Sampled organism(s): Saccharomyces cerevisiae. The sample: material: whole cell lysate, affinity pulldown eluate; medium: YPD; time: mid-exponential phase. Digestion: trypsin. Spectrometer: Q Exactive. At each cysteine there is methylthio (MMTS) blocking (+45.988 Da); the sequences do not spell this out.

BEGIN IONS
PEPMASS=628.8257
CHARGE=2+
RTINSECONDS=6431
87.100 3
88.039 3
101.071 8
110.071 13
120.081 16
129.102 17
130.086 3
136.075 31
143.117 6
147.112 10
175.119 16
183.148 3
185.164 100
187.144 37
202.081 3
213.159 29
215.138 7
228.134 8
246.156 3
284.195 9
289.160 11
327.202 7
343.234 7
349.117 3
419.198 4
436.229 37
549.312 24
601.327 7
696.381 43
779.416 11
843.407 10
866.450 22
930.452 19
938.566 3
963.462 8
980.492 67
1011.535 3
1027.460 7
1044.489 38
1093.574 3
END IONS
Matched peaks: 120.08 [F immonium] | 175.12 [y1] | 185.16 [a2] | 202.08 [int(NS)] | 213.16 [b2] | 228.13 [int(IN)] | 289.16 [y2] | 327.20 [b3] | 349.12 [int(NSM[+15.9949])] | 419.20 [y3-17] | 436.23 [y3] | 549.31 [y4] | 696.38 [y5] | 779.42 [y6-64] | 843.41 [y6] | 866.45 [y7-64] | 930.45 [y7] | 980.49 [y8-64] | 1027.46 [y8-17] | 1044.49 [y8] | 1093.57 [y9-64]
Top candidate: VINSM[+15.9949]FIFNR
Conf.: 99%
Other contenders: none found
Bond coverage: 8 of 9 | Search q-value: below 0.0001 | Neutral mass: 1255.637 Da